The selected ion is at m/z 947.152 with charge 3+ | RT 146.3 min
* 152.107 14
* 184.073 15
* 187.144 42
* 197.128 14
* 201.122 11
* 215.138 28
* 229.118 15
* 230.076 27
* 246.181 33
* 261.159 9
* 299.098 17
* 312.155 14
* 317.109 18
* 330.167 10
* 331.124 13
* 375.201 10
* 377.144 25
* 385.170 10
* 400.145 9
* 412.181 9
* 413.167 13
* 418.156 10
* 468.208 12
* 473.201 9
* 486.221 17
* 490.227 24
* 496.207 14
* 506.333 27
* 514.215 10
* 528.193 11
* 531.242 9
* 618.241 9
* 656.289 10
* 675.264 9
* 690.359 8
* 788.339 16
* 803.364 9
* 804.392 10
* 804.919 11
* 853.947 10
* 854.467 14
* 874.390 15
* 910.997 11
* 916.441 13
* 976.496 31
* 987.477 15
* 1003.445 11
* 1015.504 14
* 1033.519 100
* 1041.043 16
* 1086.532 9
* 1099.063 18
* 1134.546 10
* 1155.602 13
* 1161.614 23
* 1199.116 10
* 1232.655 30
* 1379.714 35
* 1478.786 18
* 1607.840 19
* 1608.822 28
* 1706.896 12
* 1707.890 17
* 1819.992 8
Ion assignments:
mz,ion
246.18,y2
506.33,y4
976.50,y8
1033.52,y9
1161.61,y10
1232.66,y11
1379.71,y12
690.36,y12(2+)
1478.79,y13
1607.84,y14
1706.90,y15
853.95,y15(2+)
1819.99,y16
1041.04,y18(2+)
215.14,b2
330.17,b3
531.24,b5
1015.50,y9-18
197.13,b2-18
312.16,b3-18
514.22,b5-17
1003.45,b9-17
187.14,a2
201.12,internal-SL
229.12,internal-LD
230.08,internal-DN
261.16,internal-FL
299.10,internal-DNS-18
317.11,internal-DNS
331.12,internal-TDN
375.20,internal-NFL
377.14,internal-DNF
413.17,internal-GPEE
418.16,internal-TDNS
490.23,internal-LDNF
618.24,internal-PEEDF
1707.89,y15+i
Likeliest peptide: LTDNSLDNFLVEVFAKGPEEDFIVK
Confidence: 0.99
PTMs: none | Monoisotopic mass: 2838.4327 Da | Protein match: Inter-alpha-trypsin inhibitor heavy chain H3 (LOC106565822, A0A1S3LD30)

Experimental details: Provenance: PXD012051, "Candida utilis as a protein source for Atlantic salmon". The sample under study is from Salmo salar. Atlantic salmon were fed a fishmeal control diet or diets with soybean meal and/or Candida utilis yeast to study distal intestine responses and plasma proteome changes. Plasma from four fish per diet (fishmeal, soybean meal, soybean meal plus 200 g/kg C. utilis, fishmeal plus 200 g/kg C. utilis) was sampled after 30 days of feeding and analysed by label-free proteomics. Cleavage enzyme: trypsin. The experiment used Q Exactive as its mass spectrometer.